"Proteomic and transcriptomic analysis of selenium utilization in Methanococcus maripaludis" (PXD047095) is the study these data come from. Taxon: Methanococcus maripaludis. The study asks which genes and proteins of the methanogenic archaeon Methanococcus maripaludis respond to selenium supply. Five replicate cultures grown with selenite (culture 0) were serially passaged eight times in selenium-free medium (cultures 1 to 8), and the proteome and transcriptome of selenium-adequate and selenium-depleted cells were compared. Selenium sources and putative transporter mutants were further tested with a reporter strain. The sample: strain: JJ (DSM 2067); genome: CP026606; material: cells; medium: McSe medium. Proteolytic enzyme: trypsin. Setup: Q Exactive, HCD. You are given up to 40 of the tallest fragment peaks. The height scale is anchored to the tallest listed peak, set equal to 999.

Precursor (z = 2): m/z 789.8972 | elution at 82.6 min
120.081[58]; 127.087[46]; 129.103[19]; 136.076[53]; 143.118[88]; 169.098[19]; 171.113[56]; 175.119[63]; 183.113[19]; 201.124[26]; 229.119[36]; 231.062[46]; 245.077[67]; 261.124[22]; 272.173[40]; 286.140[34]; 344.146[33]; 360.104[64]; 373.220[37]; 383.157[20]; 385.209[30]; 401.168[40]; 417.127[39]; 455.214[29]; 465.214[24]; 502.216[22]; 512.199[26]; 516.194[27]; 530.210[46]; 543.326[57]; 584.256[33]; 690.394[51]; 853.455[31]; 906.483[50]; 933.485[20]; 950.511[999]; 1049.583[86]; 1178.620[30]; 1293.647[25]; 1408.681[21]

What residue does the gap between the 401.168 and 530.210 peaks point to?
It works out to 129.042, which fits glutamate (E) (residue mass 129.043).

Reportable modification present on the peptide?
Negative.

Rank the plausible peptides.
* GLDDEVPYFGITPR: almost certain

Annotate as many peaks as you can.
120.081 immonium F
136.076 immonium Y
143.118 a2
171.113 b2
175.119 y1
201.124 LD-CO internal
229.119 LD internal
231.062 DD internal
245.077 DE internal
261.124 PY internal
272.173 y2
286.140 b3
344.146 LDD internal
360.104 DDE internal
373.220 y3
383.157 b4-H2O
401.168 b4
465.214 PYFG internal
502.216 a5
512.199 b5-H2O
530.210 b5
543.326 y5
690.394 y6
853.455 y7
933.485 y8-NH3
950.511 y8
1049.583 y9
1178.620 y10
1293.647 y11
1408.681 y12

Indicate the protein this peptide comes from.
Formylmethanofuran dehydrogenase subunit A (HNP85_000958, A0A8T4CRB0), residues 196 to 209 (other genes whose proteins hold it: 9).

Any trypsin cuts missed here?
Count: 0.